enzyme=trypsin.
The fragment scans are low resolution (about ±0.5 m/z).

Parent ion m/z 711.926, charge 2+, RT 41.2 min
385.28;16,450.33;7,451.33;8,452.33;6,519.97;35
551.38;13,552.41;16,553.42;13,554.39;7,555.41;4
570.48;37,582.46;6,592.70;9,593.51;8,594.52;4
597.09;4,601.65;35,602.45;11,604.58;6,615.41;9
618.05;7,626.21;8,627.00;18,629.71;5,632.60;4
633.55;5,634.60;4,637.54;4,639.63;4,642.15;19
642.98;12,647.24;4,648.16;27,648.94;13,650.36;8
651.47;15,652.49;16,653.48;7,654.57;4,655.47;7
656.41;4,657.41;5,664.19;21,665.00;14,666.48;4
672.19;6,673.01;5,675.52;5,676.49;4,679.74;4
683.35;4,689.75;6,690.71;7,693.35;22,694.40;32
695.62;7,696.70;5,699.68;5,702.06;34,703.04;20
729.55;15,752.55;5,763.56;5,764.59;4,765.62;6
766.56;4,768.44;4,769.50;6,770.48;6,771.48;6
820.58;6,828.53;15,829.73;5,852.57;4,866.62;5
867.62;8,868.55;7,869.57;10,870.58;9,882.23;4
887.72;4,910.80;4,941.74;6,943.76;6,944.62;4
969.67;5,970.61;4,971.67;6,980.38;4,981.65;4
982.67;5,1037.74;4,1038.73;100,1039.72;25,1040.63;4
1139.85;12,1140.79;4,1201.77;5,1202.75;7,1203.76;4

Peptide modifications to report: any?
None.

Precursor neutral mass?
1421.837 Da, from (m/z − 1.00728) × 2.

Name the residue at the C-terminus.
Lysine, written K.

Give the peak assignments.
* 385.28 = b4
* 519.97 = y9++
* 570.48 = y10++
* 582.46 = y5
* 627.00 = y11++
* 694.40 = b7
* 729.55 = y6
* 828.53 = y7
* 941.74 = y8
* 1038.73 = y9
* 1039.72 = y9 isotope
* 1139.85 = y10
* 1140.79 = y10 isotope

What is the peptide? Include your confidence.
GLITPIVFNAHIK (confidence 99%)